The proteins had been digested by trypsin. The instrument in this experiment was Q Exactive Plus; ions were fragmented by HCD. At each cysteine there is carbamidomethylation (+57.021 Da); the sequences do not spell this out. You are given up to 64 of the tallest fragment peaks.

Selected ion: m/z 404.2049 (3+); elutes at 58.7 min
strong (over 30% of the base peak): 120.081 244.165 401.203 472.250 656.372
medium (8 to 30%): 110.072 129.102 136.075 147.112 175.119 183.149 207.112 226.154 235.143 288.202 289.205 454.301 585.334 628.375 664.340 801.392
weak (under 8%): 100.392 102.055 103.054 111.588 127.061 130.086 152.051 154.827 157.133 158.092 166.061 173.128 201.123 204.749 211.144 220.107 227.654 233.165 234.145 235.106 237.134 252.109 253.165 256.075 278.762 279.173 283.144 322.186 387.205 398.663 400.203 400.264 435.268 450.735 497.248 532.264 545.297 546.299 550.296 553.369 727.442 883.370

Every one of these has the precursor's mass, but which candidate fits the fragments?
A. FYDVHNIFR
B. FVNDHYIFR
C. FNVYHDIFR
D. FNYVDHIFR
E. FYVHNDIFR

Result: E, FYVHNDIFR. The b and y ions that match come to 5 for A, 4 for B, 5 for C, 4 for D and 9 for E.

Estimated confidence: very strong, 99%
Assigned peaks: 175.119 is y1, 322.186 is y2, 435.268 is y3, 550.296 is y4, 664.340 is y5, 801.392 is y6, 401.203 is y6^2, 450.735 is y7^2, 532.264 is y8^2, 158.092 is y1-17, 283.144 is a2, 237.134 is internal VH, 252.109 is internal HN, 110.072 is H immonium, 120.081 is F immonium, 136.075 is Y immonium